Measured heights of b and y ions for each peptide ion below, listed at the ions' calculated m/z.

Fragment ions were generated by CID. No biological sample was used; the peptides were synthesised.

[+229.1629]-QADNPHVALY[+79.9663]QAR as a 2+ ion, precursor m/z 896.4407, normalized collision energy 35
[
358.229(130) (b1+)
374.215(30) (y3+)
401.186(50) (y6++)
429.266(100) (b2+)
446.727(70) (b6++)
496.262(10) (b7++)
519.250(20) (y8++)
531.780(70) (b8++)
544.293(1000) (b3+)
567.776(20) (y9++)
588.322(110) (b9++)
617.244(80) (y4+)
658.336(570) (b4+)
682.311(30) (y11++)
709.837(50) (b10++)
717.830(110) (y12++)
730.328(130) (y5+)
755.389(90) (b5+)
773.866(140) (b11++)
801.365(490) (y6+)
809.385(320) (b12++)
900.434(70) (y7+)
991.516(290) (b7+)
1037.493(310) (y8+)
1062.553(90) (b8+)
1134.546(540) (y9+)
1175.637(130) (b9+)
1248.589(720) (y10+)
1363.615(70) (y11+)
1418.667(100) (b10+)
1434.653(100) (y12+)
1546.725(50) (b11+)
1617.762(140) (b12+)
]

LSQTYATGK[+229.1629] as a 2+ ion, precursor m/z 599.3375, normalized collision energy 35
[
329.182(50) (b3+)
376.276(240) (y1+)
430.230(120) (b4+)
433.297(970) (y2+)
435.250(20) (y6++)
499.279(180) (y7++)
534.345(900) (y3+)
542.795(40) (y8++)
593.293(30) (b5+)
605.382(1000) (y4+)
664.330(230) (b6+)
765.378(210) (b7+)
768.445(320) (y5+)
822.399(70) (b8+)
869.493(200) (y6+)
]

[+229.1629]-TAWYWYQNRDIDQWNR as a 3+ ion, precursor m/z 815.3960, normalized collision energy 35
[
331.218(13) (b1+)
402.255(25) (b2+)
475.241(13) (y3+)
588.334(51) (b3+)
603.300(392) (y4+)
718.327(25) (y5+)
749.875(51) (b9++)
751.398(114) (b4+)
754.355(13) (y11++)
807.389(63) (b10++)
831.411(76) (y6+)
847.395(13) (y12++)
863.931(38) (b11++)
921.444(1000) (b12++)
928.927(38) (y13++)
937.477(63) (b5+)
946.438(38) (y7+)
985.473(101) (b13++)
1021.966(25) (y14++)
1057.485(63) (y15++)
1078.513(25) (b14++)
1100.540(25) (b6+)
1135.534(114) (b15++)
1228.599(25) (b7+)
]

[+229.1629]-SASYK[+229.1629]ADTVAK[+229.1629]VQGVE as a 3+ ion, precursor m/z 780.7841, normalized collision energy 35
[
317.202(20) (b1+)
388.239(20) (b2+)
432.209(10) (y4+)
475.271(20) (b3+)
498.300(50) (b5++)
529.824(10) (y8++)
531.277(10) (y5+)
533.818(30) (b6++)
591.332(1000) (b7++)
637.861(130) (y10++)
638.335(30) (b4+)
641.856(130) (b8++)
673.380(20) (y11++)
691.390(180) (b9++)
726.909(120) (b10++)
852.009(20) (y12++)
888.535(50) (y6+)
905.538(110) (b11++)
933.540(30) (y13++)
955.072(100) (b12++)
959.572(70) (y7+)
977.057(50) (y14++)
995.593(10) (b5+)
1012.575(90) (y15++)
1019.101(60) (b13++)
1047.612(70) (b14++)
1058.641(50) (y8+)
1066.630(10) (b6+)
1097.146(20) (b15++)
1159.688(230) (y9+)
1181.657(20) (b7+)
1274.715(20) (y10+)
1345.752(10) (y11+)
]

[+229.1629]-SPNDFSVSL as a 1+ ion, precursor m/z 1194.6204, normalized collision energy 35
[
528.298(40) (b3+)
643.325(1000) (b4+)
790.393(250) (b5+)
877.425(420) (b6+)
878.425(190) (y8+)
976.494(580) (b7+)
1063.526(310) (b8+)
]

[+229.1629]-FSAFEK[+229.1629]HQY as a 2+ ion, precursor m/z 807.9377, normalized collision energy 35
[
310.140(10) (y2+)
377.239(80) (b1+)
447.199(50) (y3+)
464.271(90) (b2+)
535.308(100) (b3+)
576.306(10) (y7++)
584.842(120) (b6++)
619.822(10) (y8++)
653.371(520) (b7++)
682.376(110) (b4+)
717.401(1000) (b8++)
811.419(50) (b5+)
933.499(70) (y5+)
1080.568(110) (y6+)
1151.605(80) (y7+)
1168.677(110) (b6+)
1238.637(150) (y8+)
1305.736(30) (b7+)
]

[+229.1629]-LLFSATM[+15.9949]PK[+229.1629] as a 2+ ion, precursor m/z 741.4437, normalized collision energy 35
[
343.254(407) (b1+)
376.276(222) (y1+)
456.338(519) (b2+)
473.328(1000) (y2+)
603.407(444) (b3+)
620.364(185) (y3+)
690.439(407) (b4+)
721.412(296) (y4+)
761.476(296) (b5+)
792.449(185) (y5+)
862.524(296) (b6+)
879.481(333) (y6+)
1009.559(370) (b7+)
1026.549(407) (y7+)
1106.612(111) (b8+)
1139.633(259) (y8+)
]

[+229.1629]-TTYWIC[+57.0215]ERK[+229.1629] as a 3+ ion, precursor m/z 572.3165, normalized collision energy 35
[
188.642(10) (y1++)
266.692(121) (y2++)
331.218(61) (b1+)
376.276(162) (y1+)
411.229(30) (y4++)
432.266(40) (b2+)
467.771(20) (y5++)
532.377(30) (y2+)
560.810(61) (y6++)
595.329(151) (b3+)
642.342(91) (y7++)
661.419(20) (y3+)
670.337(101) (b8++)
692.866(212) (y8++)
781.408(1000) (b4+)
821.450(20) (y4+)
894.492(81) (b5+)
934.534(10) (y5+)
1054.523(20) (b6+)
1183.566(40) (b7+)
]